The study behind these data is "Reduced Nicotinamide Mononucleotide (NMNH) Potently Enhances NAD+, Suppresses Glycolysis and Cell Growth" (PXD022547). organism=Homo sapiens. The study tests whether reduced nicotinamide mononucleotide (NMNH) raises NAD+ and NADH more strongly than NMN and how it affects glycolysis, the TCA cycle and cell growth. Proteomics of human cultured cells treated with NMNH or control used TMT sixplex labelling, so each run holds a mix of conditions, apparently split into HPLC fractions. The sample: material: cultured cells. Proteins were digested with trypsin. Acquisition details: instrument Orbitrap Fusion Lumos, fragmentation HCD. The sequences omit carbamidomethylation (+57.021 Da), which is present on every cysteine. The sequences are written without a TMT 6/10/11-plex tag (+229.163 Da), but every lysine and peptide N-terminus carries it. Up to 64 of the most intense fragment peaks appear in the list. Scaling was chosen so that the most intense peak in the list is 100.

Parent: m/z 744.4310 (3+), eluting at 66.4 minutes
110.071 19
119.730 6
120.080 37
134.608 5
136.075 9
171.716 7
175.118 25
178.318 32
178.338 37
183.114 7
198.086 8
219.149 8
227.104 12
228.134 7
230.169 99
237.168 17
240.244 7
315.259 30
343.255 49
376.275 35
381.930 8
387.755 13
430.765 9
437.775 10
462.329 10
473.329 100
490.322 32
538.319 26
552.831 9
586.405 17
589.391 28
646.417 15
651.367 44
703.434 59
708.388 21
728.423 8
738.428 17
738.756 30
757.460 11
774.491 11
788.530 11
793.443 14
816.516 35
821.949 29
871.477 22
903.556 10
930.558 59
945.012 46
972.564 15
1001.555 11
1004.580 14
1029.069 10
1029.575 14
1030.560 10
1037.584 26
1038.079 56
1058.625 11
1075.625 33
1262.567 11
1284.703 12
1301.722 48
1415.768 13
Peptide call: IFVGGLNPEATEEKIR - 0.99
Mods: only the fixed ones | Elemental formula: C95[13C]8H169N23[15N]2O29 | Mass error: -0.7 ppm | Intensity explained: 62% | Backbone bonds with an ion: 12 of 15 | Observed mass: 2230.271 Da | Order taken from the database: P8-E9, E13-I15
Peak annotations: 120.080 -> Imm-F; 175.118 -> y1+; 227.104 -> PE internal; 228.134 -> LN internal; 230.169 -> cleaved tag; 315.259 -> a1+; 343.255 -> b1+; 387.755 -> y4++; 462.329 -> a2+; 490.322 -> b2+; 538.319 -> y7++; 589.391 -> b3+; 646.417 -> b4+; 651.367 -> y9++; 703.434 -> b5+; 708.388 -> y10++; 738.428 -> p-H2O+++; 738.756 -> p-NH3+++; 774.491 -> y4+; 793.443 -> y12++; 816.516 -> b6+; 821.949 -> y13++; 871.477 -> y14++; 903.556 -> y5+; 930.558 -> b7+; 945.012 -> y15++; 1004.580 -> y6+; 1075.625 -> y7+; 1284.703 -> y9-NH3+; 1301.722 -> y9+; 1415.768 -> y10+